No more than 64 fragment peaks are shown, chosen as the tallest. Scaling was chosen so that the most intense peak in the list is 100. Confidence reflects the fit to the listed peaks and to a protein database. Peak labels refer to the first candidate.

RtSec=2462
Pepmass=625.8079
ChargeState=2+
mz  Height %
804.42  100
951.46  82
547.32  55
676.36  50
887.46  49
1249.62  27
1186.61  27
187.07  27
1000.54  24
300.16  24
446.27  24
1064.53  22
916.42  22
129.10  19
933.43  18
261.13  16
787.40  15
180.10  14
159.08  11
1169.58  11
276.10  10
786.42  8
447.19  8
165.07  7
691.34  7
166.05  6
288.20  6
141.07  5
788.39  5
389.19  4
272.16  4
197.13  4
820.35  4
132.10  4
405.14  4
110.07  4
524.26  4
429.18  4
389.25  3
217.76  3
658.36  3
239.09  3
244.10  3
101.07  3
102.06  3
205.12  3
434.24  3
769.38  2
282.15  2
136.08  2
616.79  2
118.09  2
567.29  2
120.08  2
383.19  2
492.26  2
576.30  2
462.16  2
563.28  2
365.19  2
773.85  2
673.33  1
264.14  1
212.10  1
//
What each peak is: y1 +I 132.10, y2 +R 288.20, y3 +T 389.25, y4 +G 446.27, y5 +T 547.32, y6 +E 676.36, y7 +Q 804.42, y8 +M(ox) 951.46, y9 +I 1064.53, b2 +GE 187.07, b3 +I 300.16, b4 +M(ox) 447.19, y6-H2O 658.36, y7-H2O 786.42, y7-NH3 787.40, y8-CH4SO 887.46, y9-CH4SO 1000.54, y9-NH3++ 524.26, b3-H2O 282.15, b4-CH4SO 383.19, b4-H2O 429.18, a2 159.08, a3 272.16, int. IM(ox) 261.13, int. M(ox)Q 276.10, int. IM(ox)Q 389.19, int. M(ox)QE 405.14, imm. Q 101.07, imm. E 102.06
Match: GEIM(ox)QETGTRI
How sure: very strong, 99%
Molecular formula: C50H87N15O20S
Calculated monoisotopic mass: 1249.5973 Da
Intensity explained: 72%
Backbone bonds with an ion: 9 of 10
Precursor neutral mass: 1249.601 Da
Order not fixed by the main ion series: G1-E2

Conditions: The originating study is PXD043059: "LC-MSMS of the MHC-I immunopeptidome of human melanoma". Source organism: Homo sapiens. Recorded for this sample: extract: MHC class I immunoprecipitated peptides. These are peptides measured without any protease digest. MS/MS acquired on orbitrap.